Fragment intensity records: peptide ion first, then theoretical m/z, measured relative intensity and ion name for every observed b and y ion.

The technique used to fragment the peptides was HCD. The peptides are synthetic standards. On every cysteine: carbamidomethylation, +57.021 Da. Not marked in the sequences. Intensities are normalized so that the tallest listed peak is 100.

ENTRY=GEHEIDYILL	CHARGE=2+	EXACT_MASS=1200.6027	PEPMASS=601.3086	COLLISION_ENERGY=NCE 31
844.347, int 100 (b7)
957.431, int 71 (b8)
245.186, int 34 (y2)
681.284, int 31 (b6)
453.173, int 17 (b4)
566.257, int 13 (b5)
132.102, int 13 (y1)
1070.515, int 6 (b9)
324.130, int 6 (b3)
422.677, int 6 (b7 2+)

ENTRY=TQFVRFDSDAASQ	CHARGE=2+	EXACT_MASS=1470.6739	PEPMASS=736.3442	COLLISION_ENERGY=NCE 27
234.108, int 100 (y2)
1238.580, int 83 (b11)
147.076, int 65 (y1)
1325.612, int 36 (b12)
230.114, int 36 (b2)
1167.543, int 35 (b10)
1096.506, int 33 (b9)
584.275, int 26 (b10 2+)
548.757, int 22 (b9 2+)
1242.575, int 17 (y11)
305.146, int 11 (y3)
894.447, int 11 (b7)
377.182, int 9 (b3)
619.794, int 8 (b11 2+)
663.310, int 8 (b12 2+)
632.352, int 7 (b5)
996.438, int 6 (y9)
981.479, int 5 (b8)
1095.506, int 5 (y10)
779.420, int 3 (b6)
376.183, int 3 (y4)
476.250, int 2 (b4)
578.242, int 1 (y6)
840.337, int 1 (y8)

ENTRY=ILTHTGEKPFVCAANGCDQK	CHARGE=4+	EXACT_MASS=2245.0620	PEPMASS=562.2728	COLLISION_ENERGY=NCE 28
721.293, int 100 (y6)
727.877, int 68 (b13 2+)
607.250, int 57 (y5)
692.358, int 37 (b12 2+)
763.395, int 29 (b14 2+)
792.331, int 23 (y7)
673.972, int 22 (y18 3+)
227.175, int 18 (b2)
711.667, int 18 (y19 3+)
612.343, int 18 (b11 2+)
275.171, int 18 (y2)
752.394, int 16 (b7)
550.229, int 15 (y4)
461.908, int 15 (b12 3+)
147.113, int 13 (y1)
390.198, int 12 (y3)
547.280, int 8 (b15 3+)
361.150, int 8 (y6 2+)
700.659, int 8 (b19 3+)
485.587, int 7 (b13 3+)
396.669, int 5 (y7 2+)

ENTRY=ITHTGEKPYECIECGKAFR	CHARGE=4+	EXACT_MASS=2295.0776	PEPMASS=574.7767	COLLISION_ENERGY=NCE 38
738.372, int 100 (y6)
867.414, int 98 (y7)
393.224, int 83 (y3)
578.341, int 75 (y5)
175.119, int 66 (y1)
765.347, int 56 (y12 2+)
980.498, int 36 (y8)
570.768, int 32 (y9 2+)
369.689, int 31 (y6 2+)
322.187, int 29 (y2)
510.567, int 29 (y12 3+)
716.821, int 25 (y11 2+)
553.266, int 24 (y13 3+)
215.139, int 23 (b2)
352.198, int 22 (b3)
635.289, int 21 (y10 2+)
635.294, int 21 (b16 3+)
1140.529, int 19 (y9)
521.319, int 18 (y4)
922.427, int 16 (y15 2+)
648.970, int 16 (y16 3+)
1269.571, int 16 (y10)
658.801, int 14 (b11 2+)
490.753, int 13 (y8 2+)
453.246, int 12 (b4)
829.395, int 11 (y13 2+)
1529.688, int 10 (y12)
289.674, int 8 (y5 2+)
434.211, int 7 (y7 2+)

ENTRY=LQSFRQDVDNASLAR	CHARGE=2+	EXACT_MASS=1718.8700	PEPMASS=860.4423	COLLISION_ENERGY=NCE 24
631.352, int 100 (y6)
1089.532, int 80 (b9)
845.448, int 66 (y8)
875.437, int 53 (b7)
175.119, int 21 (y1)
632.352, int 17 (b5)
1545.766, int 10 (b14)
242.150, int 8 (b2)
739.871, int 7 (y13 2+)
746.379, int 5 (y7)
974.505, int 4 (b8)
760.410, int 4 (b6)
517.309, int 4 (y5)
681.326, int 3 (b12 2+)

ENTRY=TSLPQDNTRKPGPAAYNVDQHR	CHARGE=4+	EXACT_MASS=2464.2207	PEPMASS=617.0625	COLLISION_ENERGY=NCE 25
722.026, int 100 (y19 3+)
759.721, int 20 (y20 3+)
788.732, int 7 (y21 3+)
189.087, int 7 (b2)
555.263, int 4 (y4)
689.675, int 3 (y18 3+)
906.455, int 3 (b17 2+)
768.375, int 2 (y6)
440.236, int 2 (y3)
662.823, int 2 (y12 2+)
646.989, int 2 (y17 3+)
608.647, int 1 (y16 3+)
302.171, int 1 (b3)
604.639, int 1 (b17 3+)
442.218, int 1 (y12 3+)
654.332, int 1 (y5)
849.434, int 1 (b16 2+)
969.980, int 1 (y17 2+)
571.302, int 1 (b10 2+)
327.670, int 1 (y5 2+)
1013.501, int 1 (b9)
1013.503, int 1 (b19 2+)
764.377, int 1 (b21 3+)
512.271, int 1 (b15 3+)
637.662, int 1 (b18 3+)

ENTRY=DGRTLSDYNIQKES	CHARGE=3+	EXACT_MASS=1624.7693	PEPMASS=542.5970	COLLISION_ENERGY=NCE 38
745.348, int 100 (b7)
363.187, int 29 (y3)
1022.454, int 21 (b9)
630.321, int 21 (b6)
543.289, int 19 (b5)
908.411, int 15 (b8)
491.246, int 14 (y4)
106.050, int 13 (y1)
430.204, int 10 (b4)
329.157, int 7 (b3)
604.330, int 7 (y5)
718.373, int 5 (y6)
373.177, int 4 (b7 2+)
315.664, int 3 (b6 2+)
302.669, int 2 (y5 2+)
1135.538, int 2 (b10)
568.273, int 2 (b10 2+)
235.092, int 1 (y2)
441.222, int 1 (y7 2+)
1263.596, int 1 (b11)
454.709, int 1 (b8 2+)
173.056, int 1 (b2)
542.251, int 1 (y9 2+)
272.148, int 1 (b5 2+)
881.436, int 1 (y7)
760.871, int 1 (b13 2+)
511.731, int 1 (b9 2+)
996.463, int 1 (y8)

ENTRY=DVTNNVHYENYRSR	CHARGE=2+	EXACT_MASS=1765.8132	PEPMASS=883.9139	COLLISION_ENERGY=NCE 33
826.400, int 100 (y13 2+)
562.765, int 21 (y8 2+)
776.866, int 20 (y12 2+)
175.119, int 19 (y1)
987.464, int 15 (y7)
1124.523, int 13 (y8)
544.236, int 13 (b5)
643.305, int 13 (b6)
215.103, int 12 (b2)
780.363, int 11 (b7)
669.321, int 11 (y10 2+)
612.299, int 9 (y9 2+)
824.401, int 8 (y6)
262.151, int 8 (y2)
1072.469, int 8 (b9)
726.342, int 7 (y11 2+)
430.193, int 5 (b4)

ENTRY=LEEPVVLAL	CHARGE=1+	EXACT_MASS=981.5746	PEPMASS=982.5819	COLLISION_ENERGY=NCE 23
780.450, int 100 (b7)
851.487, int 95 (b8)
667.366, int 86 (b6)
611.413, int 43 (y6)
568.298, int 24 (b5)
740.455, int 9 (y7)
372.177, int 5 (b3)
415.292, int 3 (y4)
469.229, int 3 (b4)
243.134, int 2 (b2)
869.498, int 1 (y8)
203.139, int 1 (y2)
316.223, int 1 (y3)

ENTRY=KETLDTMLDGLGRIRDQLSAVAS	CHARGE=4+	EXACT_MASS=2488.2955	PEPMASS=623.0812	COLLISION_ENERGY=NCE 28
771.746, int 100 (b21 3+)
795.425, int 79 (b22 3+)
772.411, int 60 (b14 2+)
738.723, int 43 (b20 3+)
106.050, int 27 (y1)
177.087, int 18 (y2)
1107.581, int 4 (b20 2+)
779.421, int 3 (y15 2+)
907.975, int 2 (b16 2+)
258.145, int 2 (b2)
1028.546, int 2 (b18 2+)
715.044, int 2 (b19 3+)
1157.115, int 2 (b21 2+)
819.392, int 2 (b7)
688.351, int 2 (b6)
587.304, int 2 (b5)
721.907, int 1 (y14 2+)
835.963, int 1 (y16 2+)
472.277, int 1 (b4)
1047.503, int 1 (b9)
359.193, int 1 (b3)

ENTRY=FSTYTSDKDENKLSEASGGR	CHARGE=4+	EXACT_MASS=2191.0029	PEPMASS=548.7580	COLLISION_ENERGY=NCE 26
653.308, int 100 (y18 3+)
682.319, int 87 (y19 3+)
619.626, int 33 (y17 3+)
663.306, int 29 (y7)
565.271, int 26 (y16 3+)
654.297, int 22 (b18 3+)
235.108, int 21 (b2)
847.403, int 17 (y16 2+)
776.390, int 12 (y8)
447.231, int 9 (y5)
376.194, int 9 (y4)
796.879, int 9 (y15 2+)
576.274, int 8 (y6)
631.802, int 7 (y12 2+)
928.935, int 5 (y17 2+)
695.850, int 5 (y13 2+)
509.767, int 4 (y10 2+)
289.162, int 4 (y3)
574.289, int 4 (y11 2+)
531.589, int 4 (y15 3+)
464.236, int 3 (y13 3+)
753.363, int 2 (y14 2+)
175.119, int 2 (y1)
188.601, int 2 (y4 2+)
635.290, int 1 (b17 3+)
336.155, int 1 (b3)
1288.533, int 1 (b11)

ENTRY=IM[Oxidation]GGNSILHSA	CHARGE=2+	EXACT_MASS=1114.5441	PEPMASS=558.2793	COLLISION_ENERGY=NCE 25
855.432, int 100 (y9)
501.737, int 41 (y10 2+)
261.127, int 30 (b2)
470.239, int 22 (b9 2+)
1002.467, int 16 (y10)
314.146, int 13 (y3)
513.755, int 11 (b10 2+)
427.230, int 10 (y4)
798.410, int 5 (y8)
627.346, int 5 (y6)
318.148, int 4 (b3)
540.314, int 4 (y5)
802.413, int 4 (b8)
741.389, int 3 (y7)
689.329, int 3 (b7)
489.213, int 3 (b5)
177.087, int 2 (y2)
375.170, int 2 (b4)
939.472, int 2 (b9)
576.245, int 2 (b6)

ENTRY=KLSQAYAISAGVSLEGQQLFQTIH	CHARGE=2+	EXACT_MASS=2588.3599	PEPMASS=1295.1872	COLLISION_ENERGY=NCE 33
156.077, int 100 (y1)
875.499, int 27 (b8)
645.336, int 26 (y5)
762.414, int 26 (b7)
269.161, int 24 (y2)
370.208, int 23 (y3)
528.314, int 13 (b5)
691.377, int 12 (b6)
498.267, int 10 (y4)
242.186, int 10 (b2)
758.420, int 10 (y6)
1071.558, int 9 (y9)
1033.568, int 6 (b10)
329.218, int 6 (b3)
886.478, int 6 (y7)
457.277, int 5 (b4)
962.531, int 5 (b9)
1189.658, int 4 (b12)
1200.601, int 3 (y10)

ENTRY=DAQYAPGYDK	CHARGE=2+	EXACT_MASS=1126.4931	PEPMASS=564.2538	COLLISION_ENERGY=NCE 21
813.378, int 100 (y7)
579.277, int 83 (y5)
650.314, int 60 (y6)
471.222, int 46 (y8 2+)
315.130, int 45 (b3)
549.230, int 28 (b5)
187.071, int 23 (b2)
478.193, int 21 (b4)
941.436, int 14 (y8)
262.140, int 7 (y2)
482.225, int 4 (y4)
866.368, int 4 (b8)
290.142, int 3 (y5 2+)
506.740, int 3 (y9 2+)
147.113, int 2 (y1)
325.661, int 1 (y6 2+)
425.203, int 1 (y3)
646.283, int 1 (b6)